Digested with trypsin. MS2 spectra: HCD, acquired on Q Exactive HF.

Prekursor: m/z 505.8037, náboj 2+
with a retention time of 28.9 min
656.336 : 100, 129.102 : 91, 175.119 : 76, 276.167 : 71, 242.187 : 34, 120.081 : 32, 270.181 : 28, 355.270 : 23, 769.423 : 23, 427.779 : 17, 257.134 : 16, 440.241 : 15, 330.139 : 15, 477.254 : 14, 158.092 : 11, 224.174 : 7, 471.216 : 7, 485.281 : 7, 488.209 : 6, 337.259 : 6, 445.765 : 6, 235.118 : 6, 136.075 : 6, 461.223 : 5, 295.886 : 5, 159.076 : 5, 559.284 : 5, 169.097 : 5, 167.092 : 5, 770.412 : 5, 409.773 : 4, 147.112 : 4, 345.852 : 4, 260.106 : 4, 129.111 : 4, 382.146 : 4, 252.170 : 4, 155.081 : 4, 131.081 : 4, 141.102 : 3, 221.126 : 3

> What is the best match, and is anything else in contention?
LKLPAPDTR, very high, 98%

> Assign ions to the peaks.
175.119 y1 +R | 276.167 y2 +T | 559.284 y5 +APD | 656.336 y6 +P | 769.423 y7 +L | 242.187 b2 +LK | 355.270 b3 +L | 158.092 y1-NH3 | 471.216 y4-NH3 | 224.174 b2-H2O | 337.259 b3-H2O | 141.102 internal-PA-CO | 169.097 internal-PA

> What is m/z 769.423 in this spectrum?
The identity of the m/z 769.423 peak is y7: the last 7 residues (LPAPDTR), charge 1+.

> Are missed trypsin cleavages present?
1 missed, following K2.

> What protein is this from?
DEAD-box ATP-dependent RNA helicase 8 (RH8, Q8RXK6), residues 111 to 119 (shared; other genes: 2).

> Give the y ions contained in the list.
y1, y2, y5, y6 and y7.